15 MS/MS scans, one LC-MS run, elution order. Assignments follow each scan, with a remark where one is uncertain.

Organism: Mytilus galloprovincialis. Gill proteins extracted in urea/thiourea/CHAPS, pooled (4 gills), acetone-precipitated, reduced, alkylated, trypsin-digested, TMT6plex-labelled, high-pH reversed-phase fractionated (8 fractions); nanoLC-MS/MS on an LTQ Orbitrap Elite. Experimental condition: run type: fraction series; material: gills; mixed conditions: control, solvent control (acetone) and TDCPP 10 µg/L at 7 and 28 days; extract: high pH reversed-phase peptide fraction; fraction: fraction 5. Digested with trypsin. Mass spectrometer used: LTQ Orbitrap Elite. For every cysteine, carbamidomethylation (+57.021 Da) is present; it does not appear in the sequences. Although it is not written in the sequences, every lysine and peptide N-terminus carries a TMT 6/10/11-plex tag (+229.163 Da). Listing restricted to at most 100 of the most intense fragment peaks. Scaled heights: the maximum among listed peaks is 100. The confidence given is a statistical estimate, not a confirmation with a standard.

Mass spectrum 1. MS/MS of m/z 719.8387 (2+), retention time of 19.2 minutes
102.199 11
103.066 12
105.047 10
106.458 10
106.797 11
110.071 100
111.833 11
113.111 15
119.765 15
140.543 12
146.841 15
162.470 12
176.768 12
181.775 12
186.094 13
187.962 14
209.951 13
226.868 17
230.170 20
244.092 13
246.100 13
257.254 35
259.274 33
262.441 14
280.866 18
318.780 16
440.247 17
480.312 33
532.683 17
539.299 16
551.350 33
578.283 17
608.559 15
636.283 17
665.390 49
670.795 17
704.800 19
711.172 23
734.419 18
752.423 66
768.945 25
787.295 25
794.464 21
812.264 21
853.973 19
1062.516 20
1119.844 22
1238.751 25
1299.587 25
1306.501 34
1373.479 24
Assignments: b2 (480.312), b3 (551.350), b4 (665.390), b5 (752.423), b5-H2O (734.419), imm H (110.071), cleaved tag (230.170)
ID: LHANSHCDQQ
Confidence in the match: moderate
Precursor neutral mass: 1437.663 Da

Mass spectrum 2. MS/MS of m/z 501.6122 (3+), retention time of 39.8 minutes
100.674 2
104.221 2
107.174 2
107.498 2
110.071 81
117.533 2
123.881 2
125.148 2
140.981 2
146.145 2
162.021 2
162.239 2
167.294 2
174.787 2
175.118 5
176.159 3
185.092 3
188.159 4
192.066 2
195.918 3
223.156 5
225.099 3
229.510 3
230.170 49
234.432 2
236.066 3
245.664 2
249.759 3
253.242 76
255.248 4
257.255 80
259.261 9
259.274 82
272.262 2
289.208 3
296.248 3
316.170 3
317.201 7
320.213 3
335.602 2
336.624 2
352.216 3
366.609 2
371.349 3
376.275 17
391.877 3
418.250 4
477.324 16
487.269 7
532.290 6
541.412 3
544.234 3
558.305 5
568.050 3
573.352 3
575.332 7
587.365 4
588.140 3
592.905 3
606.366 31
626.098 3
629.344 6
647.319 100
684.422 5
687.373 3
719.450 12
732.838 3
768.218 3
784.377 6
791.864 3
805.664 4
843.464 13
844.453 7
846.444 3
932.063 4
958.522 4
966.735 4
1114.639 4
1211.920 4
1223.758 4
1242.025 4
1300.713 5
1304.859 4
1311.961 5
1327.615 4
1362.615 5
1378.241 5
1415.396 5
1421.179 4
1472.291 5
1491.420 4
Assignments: y1 (376.275), y2 (477.324), y3 (606.366), y4 (719.450), b1 (317.201), b2 (418.250), b3 (532.290), b4 (647.319), b5 (784.377), a1 (289.208), imm H (110.071), cleaved tag (230.170)
ID: STNDHIETK
Confidence in the match: very strong
Modified residues: only the fixed ones; Molecular formula: C58[13C]8H109N15[15N]2O22; Bonds covered: 8 of 8; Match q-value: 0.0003; Precursor neutral mass: 1501.815 Da; Residues the ladder does not order: none

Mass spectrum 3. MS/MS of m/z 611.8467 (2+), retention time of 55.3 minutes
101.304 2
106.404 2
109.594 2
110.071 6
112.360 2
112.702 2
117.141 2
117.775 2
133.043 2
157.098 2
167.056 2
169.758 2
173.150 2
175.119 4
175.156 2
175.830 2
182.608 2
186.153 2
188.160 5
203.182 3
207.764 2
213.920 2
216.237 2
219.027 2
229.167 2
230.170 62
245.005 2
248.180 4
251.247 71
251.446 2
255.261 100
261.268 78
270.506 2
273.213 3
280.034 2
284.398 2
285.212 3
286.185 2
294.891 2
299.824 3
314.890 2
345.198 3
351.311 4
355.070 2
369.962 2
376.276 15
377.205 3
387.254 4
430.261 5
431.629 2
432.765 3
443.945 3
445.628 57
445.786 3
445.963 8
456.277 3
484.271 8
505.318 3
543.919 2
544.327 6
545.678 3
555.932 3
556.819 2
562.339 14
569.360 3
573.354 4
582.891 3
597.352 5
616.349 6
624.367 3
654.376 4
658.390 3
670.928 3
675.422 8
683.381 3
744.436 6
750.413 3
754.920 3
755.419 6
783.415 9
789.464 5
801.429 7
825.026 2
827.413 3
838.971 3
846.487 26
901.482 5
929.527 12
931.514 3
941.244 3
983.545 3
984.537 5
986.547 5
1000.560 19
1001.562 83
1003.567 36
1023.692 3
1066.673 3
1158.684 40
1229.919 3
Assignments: y1 (376.276), y2 (505.318), y3 (562.339), y4 (675.422), y5 (789.464), y6 (846.487), b1 (377.205), y3-H2O (544.327), y4-NH3 (658.390), b3-CH4SO (484.271), b4-CH4SO (597.352), b5-CH4SO (654.376), b6-CH4SO (783.415), cleaved tag (230.170)
ID: M(ox)GNLGEK
Confidence in the match: strong
Modified residues: oxidation on M1; Molecular formula: C46[13C]8H93N11[15N]2O16S; Bonds covered: 6 of 6; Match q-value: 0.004; Organism: Mytilus galloprovincialis; Precursor neutral mass: 1221.679 Da; Residues the ladder does not order: none

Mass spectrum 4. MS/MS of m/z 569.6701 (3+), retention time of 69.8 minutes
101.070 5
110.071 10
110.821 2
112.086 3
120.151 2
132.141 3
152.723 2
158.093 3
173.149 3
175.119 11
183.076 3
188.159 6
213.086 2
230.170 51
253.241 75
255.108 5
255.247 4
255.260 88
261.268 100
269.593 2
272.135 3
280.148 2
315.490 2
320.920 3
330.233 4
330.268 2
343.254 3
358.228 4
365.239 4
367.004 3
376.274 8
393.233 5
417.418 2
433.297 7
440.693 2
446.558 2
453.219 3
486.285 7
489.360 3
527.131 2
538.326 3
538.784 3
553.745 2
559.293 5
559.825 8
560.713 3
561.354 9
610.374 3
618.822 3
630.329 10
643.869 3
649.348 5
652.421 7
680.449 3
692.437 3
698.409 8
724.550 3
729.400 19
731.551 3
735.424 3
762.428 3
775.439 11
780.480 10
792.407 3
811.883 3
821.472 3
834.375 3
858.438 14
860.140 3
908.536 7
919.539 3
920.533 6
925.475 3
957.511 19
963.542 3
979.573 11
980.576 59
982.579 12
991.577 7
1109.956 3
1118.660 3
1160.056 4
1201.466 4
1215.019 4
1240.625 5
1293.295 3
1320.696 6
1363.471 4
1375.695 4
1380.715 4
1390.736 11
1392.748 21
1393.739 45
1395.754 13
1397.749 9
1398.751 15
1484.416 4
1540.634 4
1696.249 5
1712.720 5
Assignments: y1 (175.119), y5 (559.293), y5++ (280.148), y6 (630.329), y7 (729.400), y8 (858.438), y9 (957.511), b1 (393.233), b7++ (610.374), y1-NH3 (158.093), y2-NH3 (272.135), a1 (365.239), imm Q (101.070), imm R-NH3 (112.086), cleaved tag (230.170)
ID: YKVEVAAQANR
Confidence in the match: strong
Modified residues: only the fixed ones; Molecular formula: C70[13C]8H129N19[15N]2O21; Bonds covered: 8 of 10; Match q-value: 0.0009; Organism: Mytilus galloprovincialis; Precursor neutral mass: 1705.988 Da; Residues the ladder does not order: Q8-N10

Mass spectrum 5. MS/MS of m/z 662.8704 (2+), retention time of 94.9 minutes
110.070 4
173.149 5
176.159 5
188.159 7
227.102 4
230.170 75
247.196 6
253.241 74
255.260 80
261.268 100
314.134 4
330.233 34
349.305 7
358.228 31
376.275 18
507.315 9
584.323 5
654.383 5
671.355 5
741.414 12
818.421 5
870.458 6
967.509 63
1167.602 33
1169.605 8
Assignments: y1 (376.275), y2 (507.315), y3 (654.383), y4 (741.414), y5 (870.458), y6 (967.509), b1 (358.228), b3 (584.323), b4 (671.355), b5 (818.421), a1 (330.233), int PES (314.134), cleaved tag (230.170)
ID: QPESFMK
Confidence in the match: very strong
Modified residues: only the fixed ones; Molecular formula: C54[13C]8H99N11[15N]2O16S; Bonds covered: 6 of 6; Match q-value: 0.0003; Organism: Mytilus galloprovincialis; Precursor neutral mass: 1323.726 Da; Residues the ladder does not order: none

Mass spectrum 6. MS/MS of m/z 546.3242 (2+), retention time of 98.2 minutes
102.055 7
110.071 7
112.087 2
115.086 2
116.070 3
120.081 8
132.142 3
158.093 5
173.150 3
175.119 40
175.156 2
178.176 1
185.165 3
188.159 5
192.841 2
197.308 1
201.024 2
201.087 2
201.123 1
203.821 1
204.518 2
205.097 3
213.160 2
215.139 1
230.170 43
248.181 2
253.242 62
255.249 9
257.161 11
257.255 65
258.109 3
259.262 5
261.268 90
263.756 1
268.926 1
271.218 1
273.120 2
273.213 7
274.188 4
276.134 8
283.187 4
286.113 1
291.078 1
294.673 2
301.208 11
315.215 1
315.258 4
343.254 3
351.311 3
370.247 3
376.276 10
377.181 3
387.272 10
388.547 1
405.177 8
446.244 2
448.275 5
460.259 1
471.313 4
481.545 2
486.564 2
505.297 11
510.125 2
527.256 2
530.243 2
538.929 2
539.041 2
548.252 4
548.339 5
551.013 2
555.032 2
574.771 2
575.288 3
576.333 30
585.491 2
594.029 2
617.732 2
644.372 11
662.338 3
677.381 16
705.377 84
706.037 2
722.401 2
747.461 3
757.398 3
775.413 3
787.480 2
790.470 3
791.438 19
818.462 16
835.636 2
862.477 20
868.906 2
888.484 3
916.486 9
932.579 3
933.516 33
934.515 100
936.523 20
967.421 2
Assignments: y1 (175.119), y2 (274.188), y3 (387.272), y6 (644.372), y7 (791.438), b1 (301.208), b2 (448.275), b3 (505.297), b4 (576.333), b5 (705.377), b6 (818.462), y1-NH3 (158.093), y2-NH3 (257.161), y3-NH3 (370.247), a1 (273.213), a4 (548.339), a5 (677.381), a6 (790.470), int GAE (258.109), int FGA (276.134), int FGAE (405.177), imm E (102.055), imm R-NH3 (112.087), imm F (120.081), cleaved tag (230.170)
ID: AFGAEIVR
Confidence in the match: very strong
Modified residues: only the fixed ones; Molecular formula: C47[13C]4H83N12[15N]O13; Bonds covered: 7 of 7; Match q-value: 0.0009; Organism: Mytilus galloprovincialis; Precursor neutral mass: 1090.634 Da; Residues the ladder does not order: none

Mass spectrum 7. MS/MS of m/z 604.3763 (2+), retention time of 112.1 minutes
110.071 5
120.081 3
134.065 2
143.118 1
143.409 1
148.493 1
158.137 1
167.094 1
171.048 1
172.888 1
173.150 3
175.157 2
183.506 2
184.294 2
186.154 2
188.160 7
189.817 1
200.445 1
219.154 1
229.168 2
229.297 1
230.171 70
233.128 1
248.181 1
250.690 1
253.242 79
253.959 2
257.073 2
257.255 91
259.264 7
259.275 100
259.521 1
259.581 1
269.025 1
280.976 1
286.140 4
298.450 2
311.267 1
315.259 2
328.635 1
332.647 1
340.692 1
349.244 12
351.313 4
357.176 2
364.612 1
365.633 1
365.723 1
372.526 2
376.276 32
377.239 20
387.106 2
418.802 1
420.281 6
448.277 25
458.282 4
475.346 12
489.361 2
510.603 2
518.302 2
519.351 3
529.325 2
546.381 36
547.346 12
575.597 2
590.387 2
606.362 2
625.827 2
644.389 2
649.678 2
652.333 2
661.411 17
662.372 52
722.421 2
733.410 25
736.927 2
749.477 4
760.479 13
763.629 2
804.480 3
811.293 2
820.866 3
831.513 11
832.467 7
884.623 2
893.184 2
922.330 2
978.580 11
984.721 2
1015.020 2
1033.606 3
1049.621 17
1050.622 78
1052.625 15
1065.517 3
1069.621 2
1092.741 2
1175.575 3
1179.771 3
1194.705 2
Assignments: y1 (376.276), y2 (475.346), y3 (546.381), y4 (661.411), y5 (760.479), y6 (831.513), b1 (377.239), b2 (448.277), b3 (547.346), b4 (662.372), b5 (733.410), y4-NH3 (644.389), a1 (349.244), a2 (420.281), a3 (519.351), int AVD (286.140), int AVDA (357.176), imm F (120.081), cleaved tag (230.171)
ID: FAVDAVK
Confidence in the match: very strong
Modified residues: only the fixed ones; Molecular formula: C51[13C]8H96N10[15N]2O14; Bonds covered: 6 of 6; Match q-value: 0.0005; Organism: Mytilus galloprovincialis; Precursor neutral mass: 1206.738 Da; Residues the ladder does not order: none

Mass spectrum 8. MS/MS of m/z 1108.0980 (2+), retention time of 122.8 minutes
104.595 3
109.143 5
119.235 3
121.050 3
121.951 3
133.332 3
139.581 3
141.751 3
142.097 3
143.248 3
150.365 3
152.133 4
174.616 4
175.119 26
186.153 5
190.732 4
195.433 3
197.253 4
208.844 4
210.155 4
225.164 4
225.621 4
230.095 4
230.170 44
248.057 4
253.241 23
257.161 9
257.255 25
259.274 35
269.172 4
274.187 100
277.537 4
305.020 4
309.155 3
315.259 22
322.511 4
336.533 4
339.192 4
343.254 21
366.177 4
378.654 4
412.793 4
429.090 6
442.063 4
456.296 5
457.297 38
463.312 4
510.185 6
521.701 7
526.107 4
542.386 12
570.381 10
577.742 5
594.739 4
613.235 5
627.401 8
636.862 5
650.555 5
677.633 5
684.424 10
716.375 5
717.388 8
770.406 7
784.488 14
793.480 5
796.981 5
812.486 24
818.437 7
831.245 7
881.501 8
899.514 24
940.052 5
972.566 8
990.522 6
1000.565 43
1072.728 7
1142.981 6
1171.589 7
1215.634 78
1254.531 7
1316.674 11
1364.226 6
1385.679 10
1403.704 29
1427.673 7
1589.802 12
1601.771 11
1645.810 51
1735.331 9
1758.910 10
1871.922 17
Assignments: y1 (175.119), y2 (274.187), y7 (717.388), y8 (818.437), y10 (990.522), y13 (1215.634), y14 (1316.674), y15 (1403.704), y18 (1645.810), y19 (1758.910), b1 (343.254), b2 (457.297), b3 (570.381), b4 (627.401), b5 (684.424), b6 (812.486), b7 (899.514), b8 (1000.565), y2-NH3 (257.161), b7-H2O (881.501), a1 (315.259), a3 (542.386), a6 (784.488), a8 (972.566), cleaved tag (230.170)
ID: LNLGGQSTPGATATATVGDVR
Confidence in the match: very strong
Modified residues: only the fixed ones; Molecular formula: C90[13C]4H160N27[15N]O33; Bonds covered: 13 of 20; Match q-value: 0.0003; Organism: Mytilus galloprovincialis; Precursor neutral mass: 2214.181 Da; Residues the ladder does not order: P9-A11, T12-A13, A15-D19

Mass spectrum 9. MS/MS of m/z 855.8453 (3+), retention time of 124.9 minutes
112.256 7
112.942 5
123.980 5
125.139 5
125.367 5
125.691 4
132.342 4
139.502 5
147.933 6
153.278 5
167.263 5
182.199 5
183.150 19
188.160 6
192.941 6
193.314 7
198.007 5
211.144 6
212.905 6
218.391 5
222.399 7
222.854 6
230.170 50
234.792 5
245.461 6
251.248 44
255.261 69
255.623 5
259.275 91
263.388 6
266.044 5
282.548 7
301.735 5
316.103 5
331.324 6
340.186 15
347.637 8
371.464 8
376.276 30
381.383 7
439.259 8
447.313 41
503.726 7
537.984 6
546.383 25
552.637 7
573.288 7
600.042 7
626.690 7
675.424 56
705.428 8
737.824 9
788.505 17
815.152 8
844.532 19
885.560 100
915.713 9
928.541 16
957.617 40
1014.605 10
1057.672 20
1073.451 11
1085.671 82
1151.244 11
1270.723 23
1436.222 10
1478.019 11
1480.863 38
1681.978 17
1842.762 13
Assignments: y1 (376.276), y2 (447.313), y3 (546.383), y4 (675.424), y5 (788.505), y6 (885.560), y7 (1014.605), y11 (1270.723), b3 (844.532), b4 (957.617), b5 (1085.671), b9++ (705.428), a5 (1057.672), int PL-CO (183.150), int PL (211.144), int EPI (340.186), cleaved tag (230.170)
ID: QKELQPLGGAAEPIEVAK
Confidence in the match: very strong
Modified residues: only the fixed ones; Molecular formula: C107[13C]12H200N25[15N]3O33; Bonds covered: 12 of 17; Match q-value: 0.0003; Organism: Mytilus galloprovincialis; Precursor neutral mass: 2564.514 Da; Residues the ladder does not order: Q1-E3, P6-L7

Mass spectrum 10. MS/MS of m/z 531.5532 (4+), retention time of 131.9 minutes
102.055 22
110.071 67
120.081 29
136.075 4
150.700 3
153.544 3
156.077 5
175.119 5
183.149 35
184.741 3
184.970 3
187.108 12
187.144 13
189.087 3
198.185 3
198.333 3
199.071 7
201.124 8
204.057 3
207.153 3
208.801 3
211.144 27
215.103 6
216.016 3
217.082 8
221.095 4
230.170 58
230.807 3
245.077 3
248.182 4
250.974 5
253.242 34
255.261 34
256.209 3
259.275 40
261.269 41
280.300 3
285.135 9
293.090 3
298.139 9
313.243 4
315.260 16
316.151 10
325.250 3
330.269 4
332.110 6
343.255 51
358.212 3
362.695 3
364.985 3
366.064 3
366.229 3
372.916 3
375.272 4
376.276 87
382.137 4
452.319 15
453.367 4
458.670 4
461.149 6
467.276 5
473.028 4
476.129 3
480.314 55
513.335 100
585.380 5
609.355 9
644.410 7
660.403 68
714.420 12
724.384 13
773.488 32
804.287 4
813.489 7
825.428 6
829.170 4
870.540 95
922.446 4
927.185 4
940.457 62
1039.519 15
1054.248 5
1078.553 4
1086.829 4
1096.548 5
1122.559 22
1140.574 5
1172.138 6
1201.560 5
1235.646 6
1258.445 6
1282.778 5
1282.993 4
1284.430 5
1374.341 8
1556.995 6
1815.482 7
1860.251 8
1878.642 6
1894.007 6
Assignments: y1 (376.276), y2 (513.335), y3 (660.403), y4 (773.488), y5 (870.540), y10+++ (467.276), b1 (343.255), b2 (480.314), b3 (609.355), b4 (724.384), b4++ (362.695), b5 (825.428), b6 (940.457), b7 (1039.519), b8 (1140.574), b6-H2O (922.446), b8-H2O (1122.559), b9-H2O (1235.646), a1 (315.260), a2 (452.319), int IP-CO (183.149), int DV-CO (187.108), int DT-CO (189.087), int DT-H2O (199.071), int VT (201.124), int IP (211.144), int DV (215.103), int DT (217.082), int ED (245.077), int FH (285.135), int TDV-H2O (298.139), int TDV (316.151), int DTD (332.110), int PLF (358.212), int HED (382.137), int EDTD (461.149), imm E (102.055), imm H (110.071), imm F (120.081), cleaved tag (230.170)
ID: LHEDTDVTIPLFHK
Confidence in the match: very strong
Modified residues: only the fixed ones; Molecular formula: C92[13C]8H157N21[15N]2O27; Bonds covered: 13 of 13; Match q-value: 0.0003; Precursor neutral mass: 2122.184 Da; Residues the ladder does not order: none

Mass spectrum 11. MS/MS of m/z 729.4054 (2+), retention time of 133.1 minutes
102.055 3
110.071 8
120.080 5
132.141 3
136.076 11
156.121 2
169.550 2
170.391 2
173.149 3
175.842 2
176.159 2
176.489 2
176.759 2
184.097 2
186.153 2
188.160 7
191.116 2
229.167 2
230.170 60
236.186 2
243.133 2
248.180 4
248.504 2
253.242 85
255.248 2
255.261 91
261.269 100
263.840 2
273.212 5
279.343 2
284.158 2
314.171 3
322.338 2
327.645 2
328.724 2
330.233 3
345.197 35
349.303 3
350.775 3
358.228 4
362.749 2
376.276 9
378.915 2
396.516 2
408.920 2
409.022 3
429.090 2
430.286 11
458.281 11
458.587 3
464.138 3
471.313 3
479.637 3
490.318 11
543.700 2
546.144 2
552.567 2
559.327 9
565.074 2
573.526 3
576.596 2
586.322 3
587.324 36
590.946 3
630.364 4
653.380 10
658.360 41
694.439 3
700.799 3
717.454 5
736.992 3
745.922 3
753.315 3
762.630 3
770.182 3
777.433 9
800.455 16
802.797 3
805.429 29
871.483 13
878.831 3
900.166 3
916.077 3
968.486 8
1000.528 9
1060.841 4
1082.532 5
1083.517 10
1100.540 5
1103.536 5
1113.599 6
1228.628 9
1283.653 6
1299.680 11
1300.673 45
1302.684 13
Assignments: y1 (376.276), y2 (490.318), y3 (653.380), y4 (800.455), y5 (871.483), y6 (1000.528), b1 (345.197), b2 (458.281), b3 (587.324), b4 (658.360), b5 (805.429), b6 (968.486), b7 (1082.532), a2 (430.286), a3 (559.327), a4 (630.364), a5 (777.433), int LEA (314.171), imm E (102.055), imm F (120.080), imm Y (136.076), cleaved tag (230.170)
ID: DLEAFYNK
Confidence in the match: very strong
Modified residues: only the fixed ones; Molecular formula: C62[13C]8H106N12[15N]2O19; Bonds covered: 7 of 7; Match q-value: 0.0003; Organism: Mytilus galloprovincialis; Precursor neutral mass: 1456.796 Da; Residues the ladder does not order: none

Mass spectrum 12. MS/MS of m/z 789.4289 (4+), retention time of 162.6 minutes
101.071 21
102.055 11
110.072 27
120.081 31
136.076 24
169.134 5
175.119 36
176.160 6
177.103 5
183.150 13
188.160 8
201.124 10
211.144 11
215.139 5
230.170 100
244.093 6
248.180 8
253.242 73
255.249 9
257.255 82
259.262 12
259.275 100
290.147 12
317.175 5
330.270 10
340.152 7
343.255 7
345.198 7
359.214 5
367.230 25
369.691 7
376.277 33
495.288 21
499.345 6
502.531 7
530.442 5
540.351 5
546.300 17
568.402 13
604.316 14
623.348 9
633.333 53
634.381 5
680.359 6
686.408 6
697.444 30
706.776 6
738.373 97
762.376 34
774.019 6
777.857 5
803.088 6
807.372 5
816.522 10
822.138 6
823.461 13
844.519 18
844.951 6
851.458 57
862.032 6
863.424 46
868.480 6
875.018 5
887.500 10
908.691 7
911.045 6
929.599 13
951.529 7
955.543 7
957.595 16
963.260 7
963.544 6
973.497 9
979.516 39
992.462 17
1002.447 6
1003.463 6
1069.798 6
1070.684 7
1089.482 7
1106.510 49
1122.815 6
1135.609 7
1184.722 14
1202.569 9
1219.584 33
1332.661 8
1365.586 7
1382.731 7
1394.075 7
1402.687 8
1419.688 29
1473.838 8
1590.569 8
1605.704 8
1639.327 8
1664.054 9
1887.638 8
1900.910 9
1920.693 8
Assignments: y1 (175.119), y5 (546.300), y6 (633.333), y7 (762.376), y8 (863.424), y9 (992.462), y10 (1106.510), y11 (1219.584), b1 (367.230), b2 (495.288), b3 (623.348), b4 (738.373), b4++ (369.691), b5 (851.458), b6 (979.516), y10-NH3 (1089.482), y11-NH3 (1202.569), a5 (823.461), int PLK (568.402), int KEF (634.381), int PLKE (697.444), int PLKEF (844.519), int PLKEFL (957.595), imm Q (101.071), imm E (102.055), imm H (110.072), imm F (120.081), cleaved tag (230.170)
ID: HQQDLQPLKEFLLNETESGNISR
Confidence in the match: very strong
Modified residues: only the fixed ones; Molecular formula: C132[13C]8H226N36[15N]2O44; Bonds covered: 14 of 22; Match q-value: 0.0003; Organism: Mytilus galloprovincialis; Precursor neutral mass: 3153.686 Da; Residues the ladder does not order: P7-L12, G19-S22

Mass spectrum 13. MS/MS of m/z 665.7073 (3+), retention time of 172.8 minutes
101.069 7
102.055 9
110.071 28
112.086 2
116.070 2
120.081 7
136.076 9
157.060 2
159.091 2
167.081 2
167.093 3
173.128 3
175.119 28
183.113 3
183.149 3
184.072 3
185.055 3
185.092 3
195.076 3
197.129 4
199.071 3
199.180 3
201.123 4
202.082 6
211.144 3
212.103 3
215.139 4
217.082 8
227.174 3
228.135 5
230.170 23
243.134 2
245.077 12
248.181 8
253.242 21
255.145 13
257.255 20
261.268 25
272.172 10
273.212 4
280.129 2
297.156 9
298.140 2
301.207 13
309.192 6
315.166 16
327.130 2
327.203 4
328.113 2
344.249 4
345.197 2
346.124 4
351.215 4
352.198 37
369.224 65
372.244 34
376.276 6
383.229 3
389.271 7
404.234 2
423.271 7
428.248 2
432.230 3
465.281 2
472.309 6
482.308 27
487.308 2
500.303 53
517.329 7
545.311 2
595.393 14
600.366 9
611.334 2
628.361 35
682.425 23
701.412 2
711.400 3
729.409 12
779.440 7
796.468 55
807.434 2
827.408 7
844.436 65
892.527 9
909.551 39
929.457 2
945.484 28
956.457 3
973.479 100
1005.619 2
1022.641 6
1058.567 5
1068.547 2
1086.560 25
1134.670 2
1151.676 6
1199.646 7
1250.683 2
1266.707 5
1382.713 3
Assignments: y1 (175.119), y2 (272.172), y3 (369.224), y4 (482.308), y5 (595.393), y6 (682.425), y7 (796.468), y8 (909.551), y9 (1022.641), y10 (1151.676), y11 (1266.707), b1 (301.207), b2 (372.244), b3 (500.303), b4 (628.361), b5 (729.409), b6 (844.436), b7 (973.479), b8 (1086.560), b9 (1199.646), y2-NH3 (255.145), y3-H2O (351.215), y3-NH3 (352.198), y4-NH3 (465.281), y7-NH3 (779.440), y8-NH3 (892.527), b4-NH3 (611.334), b5-H2O (711.400), b6-NH3 (827.408), b7-NH3 (956.457), b8-H2O (1068.547), b11-H2O (1382.713), a1 (273.212), a2 (344.249), a3 (472.309), a4 (600.366), a5 (701.412), a7 (945.484), a8 (1058.567), int SI-CO (173.128), int SI-H2O (183.113), int LP-CO (183.149), int NS-H2O (184.072), int TD-H2O (199.071), int IL-CO (199.180), int SI (201.123), int NS (202.082), int LP (211.144), int EI-CO (215.139), int TD (217.082), int IL (227.174), int LN (228.135), int EI (243.134), int DE (245.077), int LNS-H2O (297.156), int LNS (315.166), int TDE-H2O (328.113), int TDE (346.124), int ILNS (428.248), imm E (102.055), imm R-NH3 (112.086), cleaved tag (230.170)
ID: AAQQTDEILNSILPPR
Confidence in the match: very strong
Modified residues: only the fixed ones; Molecular formula: C84[13C]4H148N23[15N]O28; Bonds covered: 15 of 15; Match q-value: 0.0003; Organism: Mytilus galloprovincialis; Precursor neutral mass: 1994.100 Da; Residues the ladder does not order: none

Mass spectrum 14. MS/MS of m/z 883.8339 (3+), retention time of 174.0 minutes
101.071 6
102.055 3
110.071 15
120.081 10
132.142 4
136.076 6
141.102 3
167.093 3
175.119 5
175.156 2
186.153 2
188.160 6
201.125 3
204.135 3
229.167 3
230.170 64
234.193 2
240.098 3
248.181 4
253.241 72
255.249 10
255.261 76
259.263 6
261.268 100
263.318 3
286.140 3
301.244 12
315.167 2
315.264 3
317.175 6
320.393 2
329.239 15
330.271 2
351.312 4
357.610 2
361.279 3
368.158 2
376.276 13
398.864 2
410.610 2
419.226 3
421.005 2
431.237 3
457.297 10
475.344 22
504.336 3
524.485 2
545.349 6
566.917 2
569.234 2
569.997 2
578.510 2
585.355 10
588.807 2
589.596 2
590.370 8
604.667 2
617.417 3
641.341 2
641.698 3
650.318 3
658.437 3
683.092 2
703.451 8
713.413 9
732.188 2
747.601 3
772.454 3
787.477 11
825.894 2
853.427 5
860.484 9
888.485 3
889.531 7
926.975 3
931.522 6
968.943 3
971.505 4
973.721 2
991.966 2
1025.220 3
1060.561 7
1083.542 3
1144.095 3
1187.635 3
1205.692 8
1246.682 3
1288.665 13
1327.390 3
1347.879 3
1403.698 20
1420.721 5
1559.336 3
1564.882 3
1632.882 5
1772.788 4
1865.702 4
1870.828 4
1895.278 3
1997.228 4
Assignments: y1 (376.276), y2 (475.344), y3 (590.370), y4 (703.451), y5 (889.531), b1 (329.239), b2 (457.297), b3 (585.355), b4 (713.413), b5 (860.484), b6 (931.522), b7 (1060.561), b9 (1288.665), b10 (1403.698), a1 (301.244), int DKWL (772.454), imm Q (101.071), imm E (102.055), imm F (120.081), cleaved tag (230.170)
ID: VQQQFAELDDKWLDVK
Confidence in the match: very strong
Modified residues: only the fixed ones; Molecular formula: C113[13C]12H196N25[15N]3O34; Bonds covered: 14 of 15; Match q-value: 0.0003; Organism: Mytilus galloprovincialis; Precursor neutral mass: 2648.480 Da; Residues the ladder does not order: L8-D9

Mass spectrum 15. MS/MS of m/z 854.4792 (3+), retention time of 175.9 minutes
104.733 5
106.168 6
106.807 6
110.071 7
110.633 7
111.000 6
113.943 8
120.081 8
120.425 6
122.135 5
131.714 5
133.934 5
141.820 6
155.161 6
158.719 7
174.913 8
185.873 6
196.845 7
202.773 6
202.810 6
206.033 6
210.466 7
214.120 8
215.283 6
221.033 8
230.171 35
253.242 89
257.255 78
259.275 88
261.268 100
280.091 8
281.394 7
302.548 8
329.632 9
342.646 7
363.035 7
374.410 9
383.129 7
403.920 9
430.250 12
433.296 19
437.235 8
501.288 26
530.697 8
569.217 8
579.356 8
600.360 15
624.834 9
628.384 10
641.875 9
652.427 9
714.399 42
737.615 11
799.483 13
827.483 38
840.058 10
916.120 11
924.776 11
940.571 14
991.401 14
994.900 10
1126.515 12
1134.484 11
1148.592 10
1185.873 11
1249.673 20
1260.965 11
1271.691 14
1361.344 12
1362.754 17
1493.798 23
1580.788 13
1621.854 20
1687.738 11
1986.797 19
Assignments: y2 (433.296), y7 (1249.673), y8 (1362.754), y9 (1493.798), y10 (1621.854), b2 (430.250), b3 (501.288), b4 (600.360), b5 (714.399), b6 (827.483), b7 (940.571), a6 (799.483), cleaved tag (230.171)
ID: AEAVNLLQMLDDNKDGK
Confidence in the match: very strong
Modified residues: only the fixed ones; Molecular formula: C102[13C]12H192N25[15N]3O35S; Bonds covered: 10 of 16; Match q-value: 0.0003; Organism: Mytilus galloprovincialis; Precursor neutral mass: 2560.416 Da; Residues the ladder does not order: A1-E2, D11-D15, G16-K17